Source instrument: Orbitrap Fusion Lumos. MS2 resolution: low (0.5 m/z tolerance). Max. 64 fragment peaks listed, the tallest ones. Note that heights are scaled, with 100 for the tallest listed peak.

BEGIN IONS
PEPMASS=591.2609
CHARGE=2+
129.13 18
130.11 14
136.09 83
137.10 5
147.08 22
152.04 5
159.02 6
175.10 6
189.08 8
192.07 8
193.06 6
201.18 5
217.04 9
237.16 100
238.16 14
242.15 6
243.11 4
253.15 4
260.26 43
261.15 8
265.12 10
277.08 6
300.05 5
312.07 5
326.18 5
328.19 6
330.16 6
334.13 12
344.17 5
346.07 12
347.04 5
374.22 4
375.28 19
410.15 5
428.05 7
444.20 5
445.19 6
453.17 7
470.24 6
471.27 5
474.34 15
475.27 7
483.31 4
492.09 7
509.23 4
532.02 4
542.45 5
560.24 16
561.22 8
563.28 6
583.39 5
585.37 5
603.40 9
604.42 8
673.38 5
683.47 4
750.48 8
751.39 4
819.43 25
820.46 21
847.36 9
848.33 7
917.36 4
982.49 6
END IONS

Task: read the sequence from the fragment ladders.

The precursor's neutral mass is 1180.507 Da, given m/z 591.2609 and charge 2+.

Here is the y series, read from the C-terminus and starting from water plus a proton (19.018):
y1 147.08: +128.06 = K/Q
y2 260.26: +113.18 = L/I
y3 375.28: +115.02 = D
y4 474.34: +99.06 = V
y5 603.40: +129.06 = E
y6 750.48: +147.08 = F
y ion 917.36: +166.88 = an unresolved gap
From the final y ion to the full peptide (MH+): 264.15 = perhaps T + Y (order unknown)

Result: (264.15 Da)(166.88 Da)FEVDL(K/Q), incomplete where a mass is shown. Each L may be isoleucine.

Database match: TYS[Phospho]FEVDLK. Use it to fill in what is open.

264.15 Da is TY, whose residues add up to 264.111.
166.88 Da is S[Phospho], whose residues add up to 166.998.
Calculated mass 1180.505 Da; observed 1180.507 Da.

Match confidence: 99%
Marked peaks:
ion	m/z
y1 +K	147.08
y2 +L	260.26
y3 +D	375.28
y4 +V	474.34
y5 +E	603.40
y6 +F	750.48
y7 +S[Phospho]	917.36
b2 +TY	265.12
y1-18	129.13
y2-18	242.15
y5-18	585.37
y7-98	819.43
y8-98	982.49
b3-98	334.13
a2	237.16
imm Y	136.09
y4+i	475.27
y6+i	751.39